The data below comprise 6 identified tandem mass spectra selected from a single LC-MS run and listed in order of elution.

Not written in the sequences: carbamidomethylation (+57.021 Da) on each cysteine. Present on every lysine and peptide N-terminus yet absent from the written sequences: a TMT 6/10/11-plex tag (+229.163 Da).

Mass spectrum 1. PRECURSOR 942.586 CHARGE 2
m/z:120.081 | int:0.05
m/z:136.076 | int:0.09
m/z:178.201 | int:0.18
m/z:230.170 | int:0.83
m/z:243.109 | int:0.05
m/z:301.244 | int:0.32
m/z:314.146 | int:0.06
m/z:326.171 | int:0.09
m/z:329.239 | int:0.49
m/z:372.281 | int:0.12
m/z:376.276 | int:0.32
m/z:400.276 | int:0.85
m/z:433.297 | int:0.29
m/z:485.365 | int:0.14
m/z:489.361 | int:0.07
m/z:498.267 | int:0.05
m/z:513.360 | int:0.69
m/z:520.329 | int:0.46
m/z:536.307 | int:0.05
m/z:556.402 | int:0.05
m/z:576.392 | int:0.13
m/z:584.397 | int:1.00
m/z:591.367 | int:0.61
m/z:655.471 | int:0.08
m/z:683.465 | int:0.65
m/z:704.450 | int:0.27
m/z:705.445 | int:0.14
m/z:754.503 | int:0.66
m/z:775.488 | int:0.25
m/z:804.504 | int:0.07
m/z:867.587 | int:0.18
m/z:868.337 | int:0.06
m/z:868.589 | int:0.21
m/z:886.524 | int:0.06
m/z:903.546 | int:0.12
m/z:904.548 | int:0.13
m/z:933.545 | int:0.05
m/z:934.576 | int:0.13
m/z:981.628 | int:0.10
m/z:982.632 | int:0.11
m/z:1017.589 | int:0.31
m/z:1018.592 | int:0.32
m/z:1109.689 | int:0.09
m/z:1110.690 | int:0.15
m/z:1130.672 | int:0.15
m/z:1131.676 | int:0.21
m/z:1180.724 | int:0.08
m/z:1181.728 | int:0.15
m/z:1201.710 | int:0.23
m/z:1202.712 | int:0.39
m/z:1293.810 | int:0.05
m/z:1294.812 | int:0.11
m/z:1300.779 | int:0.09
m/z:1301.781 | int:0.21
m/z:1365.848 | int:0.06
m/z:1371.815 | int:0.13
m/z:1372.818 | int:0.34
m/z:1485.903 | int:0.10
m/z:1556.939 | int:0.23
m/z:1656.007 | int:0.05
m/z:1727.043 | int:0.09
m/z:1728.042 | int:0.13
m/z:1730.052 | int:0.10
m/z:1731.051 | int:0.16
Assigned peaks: 230.170 tag ion; 243.109 int NQ; 301.244 a1; 314.146 int NQA; 329.239 b1; 372.281 a2; 376.276 y1; 400.276 b2; 433.297 y2; 485.365 a3; 513.360 b3; 520.329 y3; 556.402 a4; 584.397 b4; 591.367 y4; 655.471 a5; 683.465 b5; 704.450 y5; 754.503 b6; 775.488 y6; 867.587 b7; 886.524 y7-NH3; 903.546 y7; 904.548 y7 13C; 981.628 b8; 982.632 b8 13C; 1017.589 y8; 1018.592 y8 13C; 1109.689 b9; 1130.672 y9; 1180.724 b10; 1201.710 y10; 1293.810 b11; 1300.779 y11; 1371.815 y12
Assignment: VAIAVAINQAIASGK
Estimated confidence: 99%
Modified residues: only the fixed ones; Protein's organism: Mus musculus

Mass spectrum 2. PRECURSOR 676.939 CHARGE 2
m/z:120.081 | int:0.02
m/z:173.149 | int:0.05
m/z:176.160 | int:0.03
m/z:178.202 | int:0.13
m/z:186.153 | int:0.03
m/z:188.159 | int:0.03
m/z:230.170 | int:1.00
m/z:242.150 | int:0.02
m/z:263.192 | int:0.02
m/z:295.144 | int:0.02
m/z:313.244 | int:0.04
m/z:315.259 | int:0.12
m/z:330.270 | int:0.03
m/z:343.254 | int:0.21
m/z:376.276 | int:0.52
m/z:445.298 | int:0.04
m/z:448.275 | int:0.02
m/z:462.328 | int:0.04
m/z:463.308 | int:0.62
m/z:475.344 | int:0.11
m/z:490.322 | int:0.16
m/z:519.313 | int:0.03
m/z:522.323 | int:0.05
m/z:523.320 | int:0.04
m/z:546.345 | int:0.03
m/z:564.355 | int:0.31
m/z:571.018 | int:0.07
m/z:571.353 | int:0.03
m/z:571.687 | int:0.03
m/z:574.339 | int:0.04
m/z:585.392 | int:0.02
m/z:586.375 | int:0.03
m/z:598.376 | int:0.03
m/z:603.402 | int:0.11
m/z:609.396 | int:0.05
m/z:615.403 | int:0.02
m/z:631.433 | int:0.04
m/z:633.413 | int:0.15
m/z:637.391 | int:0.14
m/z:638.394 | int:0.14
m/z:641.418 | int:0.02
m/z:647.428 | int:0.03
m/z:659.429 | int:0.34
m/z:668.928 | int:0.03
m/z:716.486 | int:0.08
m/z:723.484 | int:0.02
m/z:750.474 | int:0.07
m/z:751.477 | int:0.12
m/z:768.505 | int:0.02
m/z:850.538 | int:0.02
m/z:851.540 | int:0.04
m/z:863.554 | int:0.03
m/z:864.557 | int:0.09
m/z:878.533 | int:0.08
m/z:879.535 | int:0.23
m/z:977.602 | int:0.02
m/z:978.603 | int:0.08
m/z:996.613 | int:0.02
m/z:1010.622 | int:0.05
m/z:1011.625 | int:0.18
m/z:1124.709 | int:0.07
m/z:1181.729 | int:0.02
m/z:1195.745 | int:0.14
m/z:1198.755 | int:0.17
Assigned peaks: 120.081 immonium F; 230.170 tag ion; 315.259 a1; 343.254 b1; 376.276 y1; 462.328 a2; 475.344 y2; 490.322 b2; 585.392 y3-H2O; 586.375 y3-NH3; 603.402 y3; 609.396 a3; 637.391 b3; 716.486 y4; 750.474 b4; 850.538 a5; 863.554 y5; 878.533 b5; 977.602 b6; 1010.622 y6
Assignment: LFFLQVK
Estimated confidence: 99%
Modified residues: only the fixed ones

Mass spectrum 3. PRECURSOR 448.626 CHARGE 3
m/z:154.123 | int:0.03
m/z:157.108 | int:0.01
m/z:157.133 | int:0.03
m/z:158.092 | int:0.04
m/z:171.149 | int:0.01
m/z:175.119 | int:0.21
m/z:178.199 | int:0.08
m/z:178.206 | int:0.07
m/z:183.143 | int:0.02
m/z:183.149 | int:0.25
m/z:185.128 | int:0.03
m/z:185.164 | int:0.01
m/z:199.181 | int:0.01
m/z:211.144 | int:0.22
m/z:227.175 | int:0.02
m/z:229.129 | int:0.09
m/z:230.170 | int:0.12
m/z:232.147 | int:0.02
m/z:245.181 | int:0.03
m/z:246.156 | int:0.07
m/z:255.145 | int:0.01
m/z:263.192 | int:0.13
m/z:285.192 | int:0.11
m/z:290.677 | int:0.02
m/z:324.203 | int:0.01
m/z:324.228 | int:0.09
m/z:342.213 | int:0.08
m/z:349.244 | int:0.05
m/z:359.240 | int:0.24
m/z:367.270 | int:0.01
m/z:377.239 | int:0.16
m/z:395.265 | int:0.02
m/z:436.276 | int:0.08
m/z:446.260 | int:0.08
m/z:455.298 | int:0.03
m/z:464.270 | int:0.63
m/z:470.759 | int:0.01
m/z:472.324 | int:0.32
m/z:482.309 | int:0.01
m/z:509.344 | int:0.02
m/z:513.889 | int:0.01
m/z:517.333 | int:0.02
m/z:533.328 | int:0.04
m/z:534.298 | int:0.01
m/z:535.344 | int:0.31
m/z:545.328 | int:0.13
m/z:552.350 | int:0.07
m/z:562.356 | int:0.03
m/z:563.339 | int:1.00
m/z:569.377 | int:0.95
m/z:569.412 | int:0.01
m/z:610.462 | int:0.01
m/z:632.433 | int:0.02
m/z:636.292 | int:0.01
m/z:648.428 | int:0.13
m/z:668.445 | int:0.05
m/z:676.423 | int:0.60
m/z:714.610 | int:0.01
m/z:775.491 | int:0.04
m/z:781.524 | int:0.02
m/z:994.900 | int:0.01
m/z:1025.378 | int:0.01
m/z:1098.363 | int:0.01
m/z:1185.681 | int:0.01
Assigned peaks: 157.108 y1-H2O; 157.133 int LA-CO; 158.092 y1-NH3; 175.119 y1; 183.149 int PL-CO; 185.128 int LA; 199.181 int LL-CO; 211.144 int PL; 227.175 int LL; 229.129 y2-NH3; 230.170 tag ion; 246.156 y2; 285.192 y5²⁺; 324.228 int PLL; 342.213 y3-NH3; 349.244 a1; 359.240 y3; 377.239 b1; 395.265 int PLLA; 436.276 a2; 446.260 b2-H2O; 455.298 y4-NH3; 464.270 b2; 472.324 y4; 535.344 a3; 545.328 b3-H2O; 552.350 y5-NH3; 563.339 b3; 569.377 y5; 648.428 a4; 668.445 y6; 676.423 b4; 775.491 b5; 781.524 y7
Assignment: FSVLVPLLAR
Estimated confidence: 99%
Modified residues: only the fixed ones; Protein's organism: Mus musculus

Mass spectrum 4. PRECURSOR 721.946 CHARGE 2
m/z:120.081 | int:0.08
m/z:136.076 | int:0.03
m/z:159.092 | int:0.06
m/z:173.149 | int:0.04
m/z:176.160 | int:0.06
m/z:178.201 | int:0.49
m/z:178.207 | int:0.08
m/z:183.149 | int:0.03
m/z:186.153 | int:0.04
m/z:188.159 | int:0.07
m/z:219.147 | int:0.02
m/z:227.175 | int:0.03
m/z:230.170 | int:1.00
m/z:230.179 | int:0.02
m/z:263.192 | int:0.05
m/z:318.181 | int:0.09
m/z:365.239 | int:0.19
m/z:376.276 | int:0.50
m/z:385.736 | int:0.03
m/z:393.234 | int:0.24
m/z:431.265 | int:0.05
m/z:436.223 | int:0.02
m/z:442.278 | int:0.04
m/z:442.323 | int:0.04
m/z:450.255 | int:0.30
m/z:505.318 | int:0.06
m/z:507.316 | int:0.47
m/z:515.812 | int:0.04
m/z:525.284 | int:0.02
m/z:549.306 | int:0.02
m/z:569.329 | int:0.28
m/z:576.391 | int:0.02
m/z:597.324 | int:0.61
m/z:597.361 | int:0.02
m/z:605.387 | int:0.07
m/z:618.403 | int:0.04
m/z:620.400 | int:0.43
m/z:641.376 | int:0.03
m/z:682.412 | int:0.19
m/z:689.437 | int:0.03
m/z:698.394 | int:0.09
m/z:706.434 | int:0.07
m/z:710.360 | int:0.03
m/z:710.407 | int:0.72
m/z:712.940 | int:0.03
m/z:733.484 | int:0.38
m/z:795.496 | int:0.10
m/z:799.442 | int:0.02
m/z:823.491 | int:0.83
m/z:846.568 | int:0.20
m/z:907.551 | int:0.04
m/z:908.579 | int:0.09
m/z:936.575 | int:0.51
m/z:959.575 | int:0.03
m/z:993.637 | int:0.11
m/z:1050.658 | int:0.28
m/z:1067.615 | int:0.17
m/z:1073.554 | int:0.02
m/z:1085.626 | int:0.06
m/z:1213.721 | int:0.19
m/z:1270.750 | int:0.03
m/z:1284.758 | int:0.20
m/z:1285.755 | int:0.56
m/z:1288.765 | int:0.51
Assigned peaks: 120.081 immonium F; 136.076 immonium Y; 227.175 int LL; 230.170 tag ion; 318.181 int GFL; 365.239 a1; 376.276 y1; 393.234 b1; 431.265 int GFLL; 450.255 b2; 507.316 y2; 569.329 a3; 597.324 b3; 620.400 y3; 682.412 a4; 710.407 b4; 712.940 p-H2O²⁺; 733.484 y4; 795.496 a5; 823.491 b5; 846.568 y5; 908.579 a6; 936.575 b6; 993.637 y6; 1050.658 y7; 1067.615 b7
Assignment: YGFLLLMK
Estimated confidence: 99%
Modified residues: only the fixed ones

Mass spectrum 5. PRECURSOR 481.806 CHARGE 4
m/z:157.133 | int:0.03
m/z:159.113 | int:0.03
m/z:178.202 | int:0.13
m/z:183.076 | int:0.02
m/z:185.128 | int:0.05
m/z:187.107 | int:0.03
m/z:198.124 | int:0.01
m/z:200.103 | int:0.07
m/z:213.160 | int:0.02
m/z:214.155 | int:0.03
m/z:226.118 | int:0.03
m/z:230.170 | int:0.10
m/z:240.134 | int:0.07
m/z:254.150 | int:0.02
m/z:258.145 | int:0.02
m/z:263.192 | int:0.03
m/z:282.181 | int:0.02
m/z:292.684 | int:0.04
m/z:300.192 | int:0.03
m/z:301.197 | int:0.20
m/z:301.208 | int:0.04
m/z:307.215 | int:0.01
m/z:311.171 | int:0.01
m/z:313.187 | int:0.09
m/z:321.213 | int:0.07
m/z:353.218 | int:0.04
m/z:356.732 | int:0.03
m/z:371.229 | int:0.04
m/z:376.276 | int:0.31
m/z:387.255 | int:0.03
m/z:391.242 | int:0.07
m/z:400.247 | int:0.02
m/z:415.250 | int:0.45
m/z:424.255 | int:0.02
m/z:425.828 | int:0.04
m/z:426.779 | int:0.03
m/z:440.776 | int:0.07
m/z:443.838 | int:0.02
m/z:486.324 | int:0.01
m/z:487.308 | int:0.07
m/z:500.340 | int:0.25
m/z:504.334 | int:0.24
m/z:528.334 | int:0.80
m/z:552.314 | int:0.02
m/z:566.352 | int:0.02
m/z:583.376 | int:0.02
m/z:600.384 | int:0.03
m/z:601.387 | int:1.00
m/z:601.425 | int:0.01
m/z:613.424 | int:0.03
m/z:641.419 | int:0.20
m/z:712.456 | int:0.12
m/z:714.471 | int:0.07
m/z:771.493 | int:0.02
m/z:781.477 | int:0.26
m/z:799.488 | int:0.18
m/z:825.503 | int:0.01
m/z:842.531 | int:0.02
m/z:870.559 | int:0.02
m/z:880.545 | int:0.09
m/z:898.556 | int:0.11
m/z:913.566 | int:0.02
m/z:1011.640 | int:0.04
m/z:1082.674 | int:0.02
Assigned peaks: 157.133 int IA-CO; 159.113 int SV-CO; 185.128 int IA; 187.107 int SV; 198.124 int PQ-CO; 200.103 int AQ; 213.160 int VL; 226.118 int PQ; 230.170 tag ion; 240.134 int ASV-H2O; 258.145 int ASV; 282.181 int SVL-H2O; 292.684 y3-NH3²⁺; 300.192 int SVL; 301.197 y3²⁺; 301.208 b1; 313.187 int LAQ; 371.229 int IASV; 376.276 y1; 387.255 a2; 415.250 b2; 486.324 y2-H2O; 487.308 y2-NH3; 500.340 a3; 504.334 y2; 528.334 b3; 583.376 y3-H2O; 601.387 y3; 613.424 a4; 641.419 b4; 712.456 b5; 714.471 y4; 771.493 a6; 781.477 b6-H2O; 799.488 b6; 825.503 y5-NH3; 842.531 y5; 870.559 a7; 880.545 b7-H2O; 898.556 b7; 913.566 y6; 1011.640 b8; 1082.674 b9
Assignment: ANLIASVLAQIPQK
Estimated confidence: 99%
Modified residues: only the fixed ones; Protein's organism: Mus musculus

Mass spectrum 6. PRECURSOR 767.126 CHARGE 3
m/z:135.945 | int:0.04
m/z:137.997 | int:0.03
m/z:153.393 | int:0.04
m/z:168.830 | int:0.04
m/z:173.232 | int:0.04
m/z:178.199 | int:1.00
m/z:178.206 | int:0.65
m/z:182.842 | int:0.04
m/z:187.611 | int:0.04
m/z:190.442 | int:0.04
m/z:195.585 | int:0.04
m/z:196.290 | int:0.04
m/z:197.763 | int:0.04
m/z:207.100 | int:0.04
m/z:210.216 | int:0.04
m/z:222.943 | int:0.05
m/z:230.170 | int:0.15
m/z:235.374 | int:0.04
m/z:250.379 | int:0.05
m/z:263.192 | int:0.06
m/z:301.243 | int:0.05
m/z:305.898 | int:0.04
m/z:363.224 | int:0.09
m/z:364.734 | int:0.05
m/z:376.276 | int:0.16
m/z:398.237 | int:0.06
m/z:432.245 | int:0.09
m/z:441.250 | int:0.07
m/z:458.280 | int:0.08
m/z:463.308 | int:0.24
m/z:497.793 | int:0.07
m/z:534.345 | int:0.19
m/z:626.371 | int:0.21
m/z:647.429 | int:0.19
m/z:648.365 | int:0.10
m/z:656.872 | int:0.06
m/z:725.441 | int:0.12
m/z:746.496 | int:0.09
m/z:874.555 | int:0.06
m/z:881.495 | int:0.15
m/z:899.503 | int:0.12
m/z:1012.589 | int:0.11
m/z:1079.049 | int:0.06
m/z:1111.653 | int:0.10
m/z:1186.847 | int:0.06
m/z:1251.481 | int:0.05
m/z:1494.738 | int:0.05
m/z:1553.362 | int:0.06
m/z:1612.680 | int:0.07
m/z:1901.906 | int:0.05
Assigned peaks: 230.170 tag ion; 301.243 a1; 376.276 y1; 458.280 b2; 463.308 y2; 534.345 y3; 626.371 b4; 647.429 y4; 725.441 b5; 746.496 y5; 874.555 y6; 881.495 b7-H2O; 899.503 b7; 1012.589 b8; 1111.653 b9
Assignment: VEPAVSSIVNSIQVLASK
Estimated confidence: 99%
Modified residues: only the fixed ones; Protein's organism: Mus musculus

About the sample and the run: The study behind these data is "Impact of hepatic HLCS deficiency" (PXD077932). Sample origin: Mus musculus. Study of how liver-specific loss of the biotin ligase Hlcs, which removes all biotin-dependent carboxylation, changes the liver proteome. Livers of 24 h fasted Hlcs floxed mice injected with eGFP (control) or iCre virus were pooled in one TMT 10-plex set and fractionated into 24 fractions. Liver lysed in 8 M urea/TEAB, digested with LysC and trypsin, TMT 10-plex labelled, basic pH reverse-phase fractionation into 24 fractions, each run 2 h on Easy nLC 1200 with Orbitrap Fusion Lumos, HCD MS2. Sample conditions: run type: fraction series; material: liver; genotype: Hlcs floxed; time: 24 h fasted; tmt mix: eGFP-injected control and iCre-injected Hlcs liver knockout; fraction: 23. The enzyme used for digestion was trypsin. Setup: Orbitrap Fusion Lumos, HCD.